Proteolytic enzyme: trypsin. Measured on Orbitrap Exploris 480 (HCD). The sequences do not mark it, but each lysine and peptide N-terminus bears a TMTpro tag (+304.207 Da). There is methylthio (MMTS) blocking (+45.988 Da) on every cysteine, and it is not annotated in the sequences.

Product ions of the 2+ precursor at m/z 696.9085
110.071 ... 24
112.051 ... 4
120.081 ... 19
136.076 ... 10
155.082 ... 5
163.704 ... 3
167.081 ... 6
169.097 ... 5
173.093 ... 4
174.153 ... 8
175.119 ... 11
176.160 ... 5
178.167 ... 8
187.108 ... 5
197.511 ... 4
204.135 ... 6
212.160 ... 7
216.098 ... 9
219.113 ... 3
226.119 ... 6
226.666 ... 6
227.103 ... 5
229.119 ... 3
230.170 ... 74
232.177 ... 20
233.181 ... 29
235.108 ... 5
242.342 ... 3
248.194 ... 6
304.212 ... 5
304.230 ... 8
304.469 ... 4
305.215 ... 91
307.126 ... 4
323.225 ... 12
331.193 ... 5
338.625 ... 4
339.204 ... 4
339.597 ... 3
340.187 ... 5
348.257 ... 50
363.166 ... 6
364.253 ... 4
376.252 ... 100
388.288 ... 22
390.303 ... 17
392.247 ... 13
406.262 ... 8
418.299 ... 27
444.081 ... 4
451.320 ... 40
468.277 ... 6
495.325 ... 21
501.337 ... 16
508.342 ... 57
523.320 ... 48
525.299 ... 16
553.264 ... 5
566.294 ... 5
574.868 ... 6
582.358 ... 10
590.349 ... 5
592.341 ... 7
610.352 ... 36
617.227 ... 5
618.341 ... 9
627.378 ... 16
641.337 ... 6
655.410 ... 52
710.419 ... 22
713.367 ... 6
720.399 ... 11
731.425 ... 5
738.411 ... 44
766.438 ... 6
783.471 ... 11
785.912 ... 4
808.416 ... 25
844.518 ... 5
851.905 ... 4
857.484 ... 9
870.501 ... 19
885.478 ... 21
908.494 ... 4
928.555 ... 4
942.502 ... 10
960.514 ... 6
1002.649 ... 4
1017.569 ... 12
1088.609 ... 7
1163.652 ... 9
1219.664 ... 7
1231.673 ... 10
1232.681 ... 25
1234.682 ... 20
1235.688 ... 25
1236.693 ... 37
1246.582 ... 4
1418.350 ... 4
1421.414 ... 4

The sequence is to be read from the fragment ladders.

For precursor m/z 696.9085 and charge 2+: neutral mass 1391.802 Da.

y series, C-terminal residue first, counted from water plus a proton (19.018):
y1 451.320: +432.302 = K(+304.21)
y2 508.342: +57.022 = G
y3 655.410: +147.068 = F
y4 783.471: +128.061 = Q
y5 870.501: +87.030 = S
y6 1017.569: +147.068 = F
Step from the last y ion to MH+: 375.24 = A with the terminal +304.21

Here is the b series, read from the N-terminus and starting from a proton (1.007):
b1 376.252: +375.245 = A with the terminal +304.21
b2 523.320: +147.068 = F
b3 610.352: +87.032 = S
b4 738.411: +128.059 = Q
b5 885.478: +147.067 = F
b6 942.502: +57.024 = G
Subtract the last b ion from the whole peptide (MH+, less water): 432.30 = K(+304.21)

Spectrum assigned to AFSQFGK (calc. 1391.806 Da).

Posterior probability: 99%
Fragment matches: 120.081 = imm. F, 305.215 = cleaved tag, 348.257 = a_1, 363.166 = internal FSQ, 376.252 = b_1, 451.320 = y_1, 495.325 = a_2, 508.342 = y_2, 523.320 = b_2, 582.358 = a_3, 592.341 = b_3-H2O, 610.352 = b_3, 655.410 = y_3, 710.419 = a_4, 720.399 = b_4-H2O, 738.411 = b_4, 766.438 = y_4-NH3, 783.471 = y_4, 857.484 = a_5, 870.501 = y_5, 885.478 = b_5, 942.502 = b_6, 1017.569 = y_6